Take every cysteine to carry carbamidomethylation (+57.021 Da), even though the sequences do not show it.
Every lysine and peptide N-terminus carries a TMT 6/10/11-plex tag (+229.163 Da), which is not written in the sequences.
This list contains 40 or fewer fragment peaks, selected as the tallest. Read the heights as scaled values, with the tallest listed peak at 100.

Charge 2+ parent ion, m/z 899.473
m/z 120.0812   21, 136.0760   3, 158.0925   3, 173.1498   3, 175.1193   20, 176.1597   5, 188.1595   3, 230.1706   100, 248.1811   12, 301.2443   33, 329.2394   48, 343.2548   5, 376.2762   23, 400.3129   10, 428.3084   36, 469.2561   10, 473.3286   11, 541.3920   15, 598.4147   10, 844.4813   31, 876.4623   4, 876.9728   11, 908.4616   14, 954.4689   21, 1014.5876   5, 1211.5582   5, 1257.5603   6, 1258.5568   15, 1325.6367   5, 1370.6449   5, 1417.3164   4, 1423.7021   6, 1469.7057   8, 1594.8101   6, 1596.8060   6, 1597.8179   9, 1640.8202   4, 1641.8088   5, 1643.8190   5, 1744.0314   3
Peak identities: F immonium 120.0812, y1-17 158.0925, y1 175.1193, intact tag 230.1706, a1 301.2443, b1 329.2394, a2 400.3129, b2 428.3084, y3 469.2561, b3 541.3920, b4 598.4147, b6 844.4813, y8 954.4689, b8 1014.5876, y11 1257.5603, y12 1370.6449, y13 1469.7057
Top hit: VVIGMDVAAS[Formyl]EFFR
Assignment confidence: 0.85
Alternatives: nothing close
Molecular formula: C79[13C]4H129N18[15N]O23S; Calculated monoisotopic mass: 1796.9334 Da; Intensity explained: 69%; Cleavages seen: 8 of 13; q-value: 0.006; Protein match: Alpha-enolase (ENO1, P06733); Location: 240-253; Species: Homo sapiens; Observed mass: 1796.931 Da; Stretches of unproven order: M5-D6, V7-A8, A9-E11

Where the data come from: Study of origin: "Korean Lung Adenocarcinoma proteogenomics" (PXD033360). Derived from Homo sapiens. The sample: material: lung tissue; clinical group: never-smoker lung adenocarcinoma without EGFR or ALK alteration; extract: tryptic peptides, high-pH reversed-phase fraction, global proteome; fraction: 15. Cleavage enzyme: trypsin. MS2 spectra: HCD, acquired on Q Exactive.